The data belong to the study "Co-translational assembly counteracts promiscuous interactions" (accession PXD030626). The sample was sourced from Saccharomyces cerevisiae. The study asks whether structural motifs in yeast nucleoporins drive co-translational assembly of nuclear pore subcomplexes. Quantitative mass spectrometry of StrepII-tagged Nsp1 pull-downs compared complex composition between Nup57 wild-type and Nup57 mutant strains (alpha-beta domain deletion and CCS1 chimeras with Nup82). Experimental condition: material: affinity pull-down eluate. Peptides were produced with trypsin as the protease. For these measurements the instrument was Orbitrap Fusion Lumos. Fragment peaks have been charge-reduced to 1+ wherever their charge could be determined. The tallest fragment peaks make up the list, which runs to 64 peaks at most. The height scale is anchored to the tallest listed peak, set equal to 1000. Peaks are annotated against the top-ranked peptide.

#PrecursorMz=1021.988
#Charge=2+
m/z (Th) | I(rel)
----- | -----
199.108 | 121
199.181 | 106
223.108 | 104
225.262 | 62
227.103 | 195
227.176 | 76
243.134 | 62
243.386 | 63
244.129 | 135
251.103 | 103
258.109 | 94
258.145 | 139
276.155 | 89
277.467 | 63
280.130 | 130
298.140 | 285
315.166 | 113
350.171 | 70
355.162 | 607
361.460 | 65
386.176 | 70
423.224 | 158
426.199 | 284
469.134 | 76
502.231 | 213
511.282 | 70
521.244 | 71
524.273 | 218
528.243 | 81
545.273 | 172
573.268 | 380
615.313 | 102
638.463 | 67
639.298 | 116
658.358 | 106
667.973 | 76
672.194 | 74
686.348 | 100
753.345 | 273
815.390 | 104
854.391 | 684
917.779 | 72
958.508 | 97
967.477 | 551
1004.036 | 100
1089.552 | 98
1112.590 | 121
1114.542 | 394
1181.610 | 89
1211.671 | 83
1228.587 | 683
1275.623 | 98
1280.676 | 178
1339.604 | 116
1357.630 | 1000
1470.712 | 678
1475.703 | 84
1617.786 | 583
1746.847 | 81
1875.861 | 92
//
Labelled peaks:
| m/z | ion |
|---|---|
| 276.16 | y2 |
| 423.22 | y3 |
| 524.27 | y4 |
| 639.30 | y5 |
| 753.35 | y6 |
| 854.39 | y7 |
| 967.48 | y8 |
| 1114.54 | y9 |
| 1228.59 | y10 |
| 1357.63 | y11 |
| 1470.71 | y12 |
| 1617.79 | y13 |
| 298.14 | b3 |
| 426.20 | b4 |
| 573.27 | b5 |
| 686.35 | b6 |
| 815.39 | b7 |
| 258.15 | y2-H2O |
| 280.13 | b3-H2O |
| 545.27 | a5 |
| 658.36 | a6 |
| 199.11 | internal PE-CO |
| 227.10 | internal PE |
| 243.13 | internal IE |
| 258.11 | internal EQ |
| 355.16 | internal PEQ |
| 502.23 | internal PEQF |
| 615.31 | internal PEQFI |
Putative peptide: APEQFIENFLTNDTFEK
Match probability: 0.99
Close rivals: none
Molecular formula: C93H135N21O31 | Backbone bonds with an ion: 13 of 16 | Protein match: Nucleoporin NUP188 (NUP188, P52593) | Position in protein: 407-423 | Organism: Saccharomyces cerevisiae